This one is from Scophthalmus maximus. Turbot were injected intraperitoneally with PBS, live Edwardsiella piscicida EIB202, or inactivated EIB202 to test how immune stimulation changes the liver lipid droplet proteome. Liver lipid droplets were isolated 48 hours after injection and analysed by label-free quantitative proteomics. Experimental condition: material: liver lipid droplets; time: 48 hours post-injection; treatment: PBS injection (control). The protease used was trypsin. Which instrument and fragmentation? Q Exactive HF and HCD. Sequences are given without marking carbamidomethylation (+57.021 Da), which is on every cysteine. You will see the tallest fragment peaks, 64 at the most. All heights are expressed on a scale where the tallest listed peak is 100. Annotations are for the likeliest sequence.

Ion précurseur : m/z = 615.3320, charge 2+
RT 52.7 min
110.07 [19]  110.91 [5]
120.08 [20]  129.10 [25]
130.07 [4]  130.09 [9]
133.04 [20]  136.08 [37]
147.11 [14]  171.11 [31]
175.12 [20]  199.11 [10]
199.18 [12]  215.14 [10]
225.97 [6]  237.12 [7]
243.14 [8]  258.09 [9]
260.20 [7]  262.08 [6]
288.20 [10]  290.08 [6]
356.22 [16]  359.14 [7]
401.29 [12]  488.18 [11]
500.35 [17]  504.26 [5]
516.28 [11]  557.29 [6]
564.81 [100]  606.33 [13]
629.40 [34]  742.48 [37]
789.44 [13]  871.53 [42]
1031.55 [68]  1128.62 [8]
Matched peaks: 175.12 [y1 +R], 288.20 [y2 +L], 401.29 [y3 +L], 500.35 [y4 +V], 629.40 [y5 +E], 742.48 [y6 +L], 871.53 [y7 +E], 1031.55 [y8 +C], 516.28 [y8(2+)], 1128.62 [y9 +P], 564.81 [y9(2+)], 199.11 [b2 +TP], 359.14 [b3 +C], 488.18 [b4 +E], 171.11 [a2], 606.33 [parent-H2O(2+)], 215.14 [internal-EL-CO], 243.14 [internal-EL], 258.09 [internal-PC], 262.08 [internal-CE-CO], 290.08 [internal-CE], 133.04 [C(cam) immonium]
Best hit: TPCELEVLLR (prob. 0.99)
Modified residues: only the fixed ones
Molecular formula: C53H92N14O17S
Mass error: +0.7 ppm
Explained intensity: 71%
Precursor neutral mass: 1228.649 Da
Stretches of unproven order: none